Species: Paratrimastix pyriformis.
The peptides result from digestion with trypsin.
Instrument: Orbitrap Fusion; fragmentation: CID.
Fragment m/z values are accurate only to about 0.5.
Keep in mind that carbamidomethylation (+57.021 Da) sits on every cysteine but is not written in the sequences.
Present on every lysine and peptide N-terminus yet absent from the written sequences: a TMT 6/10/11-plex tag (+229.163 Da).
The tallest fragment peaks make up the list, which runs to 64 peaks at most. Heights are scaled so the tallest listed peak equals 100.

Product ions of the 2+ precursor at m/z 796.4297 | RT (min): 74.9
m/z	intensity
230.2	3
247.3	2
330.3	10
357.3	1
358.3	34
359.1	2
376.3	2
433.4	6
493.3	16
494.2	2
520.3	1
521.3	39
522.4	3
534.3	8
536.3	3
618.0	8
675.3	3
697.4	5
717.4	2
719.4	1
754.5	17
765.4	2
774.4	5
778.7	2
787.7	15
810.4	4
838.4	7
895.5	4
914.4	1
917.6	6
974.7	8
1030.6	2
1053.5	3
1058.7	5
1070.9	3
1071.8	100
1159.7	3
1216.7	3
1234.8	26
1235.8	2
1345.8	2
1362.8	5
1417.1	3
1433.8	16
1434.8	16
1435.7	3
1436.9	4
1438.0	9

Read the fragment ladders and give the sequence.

A neutral mass of 1590.845 Da follows from the precursor at m/z 796.4297 with charge 2+.

From a start of water plus a proton (19.018), the y ions read from the C-terminal end:
y1 376.3: +357.3 = K(+229.16)
y2 433.4: +57.1 = G
y3 534.3: +100.9 = T
y4 697.4: +163.1 = Y
y5 754.5: +57.1 = G
y6 917.6: +163.1 = Y
y7 974.7: +57.1 = G
y8 1071.8: +97.1 = P
y9 1234.8: +163.0 = Y
Taking the last y ion from MH+ leaves 357.1 = Q with the terminal +229.16

b series, reading in from the N-terminus, initial value a proton (1.007):
b1 358.3: +357.3 = Q with the terminal +229.16
b2 521.3: +163.0 = Y
b4 675.3: +154.0 = a gap consistent with G + P
b5 838.4: +163.1 = Y
b6 895.5: +57.1 = G
b7 1058.7: +163.2 = Y
b8 1159.7: +101.0 = T
Last b -> MH+ - H2O (whole peptide): 414.1 = a gap consistent with G + K(+229.16)

Spectrum assigned to QYPGYGYTGK (calc. 1590.845 Da).

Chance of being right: 99%
Assigned peaks:
mz,ion
1071.8,y8+
521.3,b2+
358.3,b1+
1234.8,y9+
754.5,y5+
493.3,a2+
787.7,parent-H2O++
330.3,a1+
618.0,y9++
974.7,y7+
534.3,y3+
838.4,b5+
917.6,y6+
433.4,y2+
1058.7,b7+
697.4,y4+
810.4,a5+
895.5,b6+
675.3,b4+
1159.7,b8+
1053.5,y8-H2O+
522.4,b2+ M+1
536.3,y8++
1235.8,y9+ M+1
376.3,y1+
359.1,b1+ M+1